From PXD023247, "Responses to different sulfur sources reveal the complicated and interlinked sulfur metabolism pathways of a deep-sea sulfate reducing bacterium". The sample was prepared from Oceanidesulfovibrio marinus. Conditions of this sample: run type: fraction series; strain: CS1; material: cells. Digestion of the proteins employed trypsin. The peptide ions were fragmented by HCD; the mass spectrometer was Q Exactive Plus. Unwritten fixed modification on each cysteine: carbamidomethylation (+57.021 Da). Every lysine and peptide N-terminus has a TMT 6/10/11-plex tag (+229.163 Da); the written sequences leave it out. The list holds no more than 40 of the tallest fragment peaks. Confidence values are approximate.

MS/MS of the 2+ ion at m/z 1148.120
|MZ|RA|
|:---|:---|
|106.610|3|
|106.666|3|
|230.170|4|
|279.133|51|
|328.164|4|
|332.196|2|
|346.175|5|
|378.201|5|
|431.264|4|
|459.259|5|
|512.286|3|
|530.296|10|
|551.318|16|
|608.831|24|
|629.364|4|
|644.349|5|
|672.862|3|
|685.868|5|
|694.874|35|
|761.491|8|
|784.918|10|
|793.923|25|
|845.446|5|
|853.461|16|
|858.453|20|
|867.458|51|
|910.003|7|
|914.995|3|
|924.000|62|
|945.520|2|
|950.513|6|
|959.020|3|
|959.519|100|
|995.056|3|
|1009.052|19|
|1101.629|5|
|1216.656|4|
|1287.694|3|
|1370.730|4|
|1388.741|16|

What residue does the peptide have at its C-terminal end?
Y = tyrosine.

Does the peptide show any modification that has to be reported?
No reportable modification.

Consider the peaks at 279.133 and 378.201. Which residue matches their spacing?
That is a gap of 99.068, so it matches valine (V) (residue mass 99.068).

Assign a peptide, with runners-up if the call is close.
SSKPQDDATPTFIAVPY
Posterior probability: 0.99
Not ruled out: none

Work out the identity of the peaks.
y2 (279.13) | y3 (378.20) | b3 (761.49) | b6 (1101.63) | b7 (1216.66) | b8 (1287.69) | b8++ (644.35) | b9 (1388.74) | b9++ (694.87) | b11++ (793.92) | b12++ (867.46) | b13++ (924.00) | b14++ (959.52) | b15++ (1009.05) | b9-H2O (1370.73) | b9-H2O++ (685.87) | b11-H2O++ (784.92) | b12-H2O++ (858.45) | b13-H2O++ (915.00) | b14-H2O++ (950.51) | internal PTF-H2O (328.16) | internal FIA (332.20) | internal PTF (346.18) | internal FIAV (431.26) | internal PTFI (459.26) | internal PTFIA (530.30) | internal PTFIAV (629.36) | cleaved tag (230.17)